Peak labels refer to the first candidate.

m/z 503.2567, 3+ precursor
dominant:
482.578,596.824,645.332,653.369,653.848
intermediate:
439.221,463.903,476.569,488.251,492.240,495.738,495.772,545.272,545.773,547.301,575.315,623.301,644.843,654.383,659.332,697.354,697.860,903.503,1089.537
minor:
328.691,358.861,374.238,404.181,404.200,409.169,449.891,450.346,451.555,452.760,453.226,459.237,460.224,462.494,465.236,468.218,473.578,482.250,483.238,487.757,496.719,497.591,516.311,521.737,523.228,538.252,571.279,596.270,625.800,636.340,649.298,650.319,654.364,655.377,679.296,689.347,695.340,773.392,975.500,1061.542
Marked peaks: y5 = 516.311, y6 = 653.369, y8 = 903.503, y9++ = 495.772, y11++ = 596.824, y12++ = 653.848, y13++ = 697.354, b9++ = 496.719, b11++ = 596.270, y6-NH3 = 636.340, y12-H2O++ = 644.843, y12-NH3++ = 645.332, precursor-NH3+++ = 497.591, y13++ isotope = 697.860
Likeliest peptide: (cam)-GSNTTSHLHQAVAK (65%)
Neutral mass: 1506.748 Da

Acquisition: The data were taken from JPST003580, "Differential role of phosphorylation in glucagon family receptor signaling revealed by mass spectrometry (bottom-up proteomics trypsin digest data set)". Sample from Homo sapiens. Experimental condition: strain: FreeStyle 293-F; material: cells; treatment: vehicle (DMSO); time: 10 min. Proteins were digested with trypsin.